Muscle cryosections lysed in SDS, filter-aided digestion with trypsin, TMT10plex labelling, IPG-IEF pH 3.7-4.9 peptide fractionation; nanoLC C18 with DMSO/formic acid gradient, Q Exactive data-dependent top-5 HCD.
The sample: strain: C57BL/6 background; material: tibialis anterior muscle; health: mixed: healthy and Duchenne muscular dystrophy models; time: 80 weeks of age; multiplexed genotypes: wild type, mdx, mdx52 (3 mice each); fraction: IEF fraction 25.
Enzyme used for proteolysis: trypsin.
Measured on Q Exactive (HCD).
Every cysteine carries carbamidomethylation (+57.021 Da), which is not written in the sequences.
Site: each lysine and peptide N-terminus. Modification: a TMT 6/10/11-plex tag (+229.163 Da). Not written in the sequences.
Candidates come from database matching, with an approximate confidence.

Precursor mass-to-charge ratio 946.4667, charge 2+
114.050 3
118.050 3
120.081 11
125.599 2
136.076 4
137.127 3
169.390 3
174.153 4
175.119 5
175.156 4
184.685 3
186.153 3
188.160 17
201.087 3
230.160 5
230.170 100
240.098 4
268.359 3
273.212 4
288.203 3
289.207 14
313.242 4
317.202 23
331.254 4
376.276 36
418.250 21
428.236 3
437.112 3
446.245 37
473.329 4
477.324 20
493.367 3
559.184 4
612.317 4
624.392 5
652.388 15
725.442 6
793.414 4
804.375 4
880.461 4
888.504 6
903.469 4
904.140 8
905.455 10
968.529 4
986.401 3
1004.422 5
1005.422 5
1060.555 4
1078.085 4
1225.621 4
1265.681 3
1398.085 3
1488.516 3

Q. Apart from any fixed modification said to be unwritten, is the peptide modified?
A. No modification to report.

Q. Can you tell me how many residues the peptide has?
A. It contains 12 residues.

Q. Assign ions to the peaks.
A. 376.276 -> y(1) +K, 477.324 -> y(2) +T, 624.392 -> y(3) +F, 725.442 -> y(4) +T, 888.504 -> y(5) +Y, 1060.555 -> y(7) +GD, 317.202 -> b(1) +S, 446.245 -> b(2) +E, 1004.422 -> b(7), 428.236 -> b(2)-18, 986.401 -> b(7)-18, 289.207 -> a(1), 418.250 -> a(2), 559.184 -> int. PCEGD, 120.081 -> Imm-F, 136.076 -> Imm-Y, 230.170 -> intact tag, 1005.422 -> b(7)+i

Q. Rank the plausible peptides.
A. SEPCEGDYTFTK
Posterior probability: 0.99

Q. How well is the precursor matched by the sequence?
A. +6.0 ppm, based on a calculated m/z of 946.4610.